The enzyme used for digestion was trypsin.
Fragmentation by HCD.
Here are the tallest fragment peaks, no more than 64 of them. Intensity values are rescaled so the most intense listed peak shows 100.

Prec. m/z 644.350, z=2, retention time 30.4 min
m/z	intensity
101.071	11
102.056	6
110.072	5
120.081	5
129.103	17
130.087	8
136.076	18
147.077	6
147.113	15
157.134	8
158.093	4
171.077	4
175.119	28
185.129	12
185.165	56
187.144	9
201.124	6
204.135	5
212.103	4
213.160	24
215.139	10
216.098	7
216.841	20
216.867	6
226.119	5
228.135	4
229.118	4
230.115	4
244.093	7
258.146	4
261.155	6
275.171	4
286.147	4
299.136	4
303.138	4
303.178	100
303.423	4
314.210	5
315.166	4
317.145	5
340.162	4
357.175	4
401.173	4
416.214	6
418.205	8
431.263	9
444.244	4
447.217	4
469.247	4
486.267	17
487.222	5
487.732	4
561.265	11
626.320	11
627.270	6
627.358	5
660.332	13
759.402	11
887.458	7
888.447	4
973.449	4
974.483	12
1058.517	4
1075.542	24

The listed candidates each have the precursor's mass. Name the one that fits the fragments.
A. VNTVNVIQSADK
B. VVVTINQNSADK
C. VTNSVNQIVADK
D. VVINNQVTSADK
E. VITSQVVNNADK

VITSQVVNNADK, choice E.

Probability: 99%
Fragment matches: 147.113 y1, 447.217 y4, 561.265 y5, 660.332 y6, 759.402 y7, 887.458 y8, 974.483 y9, 1075.542 y10, 213.160 b2, 314.210 b3, 129.103 y1-18, 130.087 y1-17, 315.166 y3-18, 1058.517 y10-17, 185.165 a2, 299.136 int. TSQ-18, 317.145 int. TSQ, 416.214 int. TSQV, 101.071 immonium Q